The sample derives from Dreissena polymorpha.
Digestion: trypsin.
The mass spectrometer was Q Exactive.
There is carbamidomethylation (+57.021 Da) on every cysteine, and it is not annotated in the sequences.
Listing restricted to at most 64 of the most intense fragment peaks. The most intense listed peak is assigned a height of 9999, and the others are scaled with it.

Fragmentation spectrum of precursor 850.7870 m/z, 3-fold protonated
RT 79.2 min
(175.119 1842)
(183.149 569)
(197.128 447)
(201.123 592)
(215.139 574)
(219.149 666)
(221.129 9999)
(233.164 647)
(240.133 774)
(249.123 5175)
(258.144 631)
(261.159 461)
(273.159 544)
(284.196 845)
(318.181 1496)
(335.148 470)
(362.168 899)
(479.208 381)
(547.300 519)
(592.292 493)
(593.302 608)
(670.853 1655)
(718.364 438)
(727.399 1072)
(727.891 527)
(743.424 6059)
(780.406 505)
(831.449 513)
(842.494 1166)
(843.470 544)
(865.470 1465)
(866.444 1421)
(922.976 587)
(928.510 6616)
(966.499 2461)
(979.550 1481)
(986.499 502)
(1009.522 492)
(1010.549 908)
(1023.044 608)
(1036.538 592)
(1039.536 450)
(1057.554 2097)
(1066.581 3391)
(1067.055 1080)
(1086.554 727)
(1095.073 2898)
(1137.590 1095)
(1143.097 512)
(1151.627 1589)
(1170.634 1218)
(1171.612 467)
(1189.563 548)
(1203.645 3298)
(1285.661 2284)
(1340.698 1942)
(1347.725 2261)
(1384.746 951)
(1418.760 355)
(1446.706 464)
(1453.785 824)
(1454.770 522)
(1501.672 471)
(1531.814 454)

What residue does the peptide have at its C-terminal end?
R, arginine.

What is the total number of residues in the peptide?
22 amino acid residues.

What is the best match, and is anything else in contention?
TFLGSISDYIIHHSHVPVLVCR
Confidence: fairly confident

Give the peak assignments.
- y1, 175.119
- internal-VP, 197.128
- internal-SI, 201.123
- a2, 221.129
- internal-FL-CO, 233.164
- internal-LGS-H2O, 240.133
- b2, 249.123
- internal-LGS, 258.144
- internal-FL, 261.159
- y2, 335.148
- y4, 547.300
- y11++, 670.853
- y12++, 727.399
- y6, 743.424
- y7, 842.494
- y14++, 865.470
- y15++, 922.976
- y16++, 966.499
- y8, 979.550
- y17++, 1023.044
- y18-H2O++, 1057.554
- y9, 1066.581
- y19-NH3++, 1086.554
- y19++, 1095.073
- y20-NH3++, 1143.097
- y10, 1203.645
- y11, 1340.698
- y12, 1453.785
Looks chimeric with: AVFVDLEPTVIDEVR (2+), giving b3 318.181, y8 928.510, y10 1170.634, y11 1285.661